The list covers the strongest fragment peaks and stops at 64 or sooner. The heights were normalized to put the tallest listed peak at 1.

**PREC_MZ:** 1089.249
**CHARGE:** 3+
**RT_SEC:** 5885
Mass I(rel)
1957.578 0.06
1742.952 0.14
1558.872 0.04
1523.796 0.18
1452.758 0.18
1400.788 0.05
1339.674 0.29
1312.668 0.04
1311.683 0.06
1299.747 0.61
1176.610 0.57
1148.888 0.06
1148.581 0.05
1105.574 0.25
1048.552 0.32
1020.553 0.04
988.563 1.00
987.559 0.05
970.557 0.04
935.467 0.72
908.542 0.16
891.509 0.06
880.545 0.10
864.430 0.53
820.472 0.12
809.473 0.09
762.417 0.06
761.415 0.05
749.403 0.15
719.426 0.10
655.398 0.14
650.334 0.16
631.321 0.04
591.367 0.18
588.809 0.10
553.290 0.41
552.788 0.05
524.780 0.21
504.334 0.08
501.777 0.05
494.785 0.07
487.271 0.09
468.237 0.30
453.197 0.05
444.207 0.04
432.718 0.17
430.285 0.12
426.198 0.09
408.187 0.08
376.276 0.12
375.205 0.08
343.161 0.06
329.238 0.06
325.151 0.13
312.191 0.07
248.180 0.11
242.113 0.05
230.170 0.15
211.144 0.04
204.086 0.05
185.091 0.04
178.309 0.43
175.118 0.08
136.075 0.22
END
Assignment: [TMT6plex]-AGEYVN[Deamidated]AIGAYLAPSGTTPLTPATQSQK[TMT6plex]
Estimated probability: 0.99
Other candidates: -
Modifications: a TMT 6/10/11-plex tag on the N-terminus, deamidation on N6 and a TMT 6/10/11-plex tag on K28
Cleavages seen: 21 of 27
Residues the ladder does not order: A1-E3, P14-S15, G16-T17, P19-T21
Marked peaks: imm Y (136.075), int(PS) (185.091), int(PL) (211.144), whole tag (230.170), int(PSG) (242.113), int(TPL) (312.191), int(PSGT) (343.161), y1 (376.276), int(PSGTT) (444.207), b3 (487.271), y7++ (494.785), y2 (504.334), y3 (591.367), b4 (650.334), y4 (719.426), b5 (749.403), y5 (820.472), b6 (864.430), y6 (891.509), b7 (935.467), y7-H2O (970.557), y7 (988.563), a8 (1020.553), b8 (1048.552), b9 (1105.574), b10 (1176.610), y10 (1299.747), a11 (1311.683), b11 (1339.674), y11 (1400.788), b12 (1452.758), b13 (1523.796), y13 (1558.872), y15 (1742.952)

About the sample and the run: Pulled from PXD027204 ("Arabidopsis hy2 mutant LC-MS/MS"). organism=Arabidopsis thaliana. Recorded for this sample: strain: Col-4; material: seedlings; genotype: wild type; medium: half-strength Murashige and Skoog, 1% sucrose, agar; fraction: 5. Proteins were subjected to digestion with trypsin. Spectra from Orbitrap Fusion Lumos, fragmentation method HCD.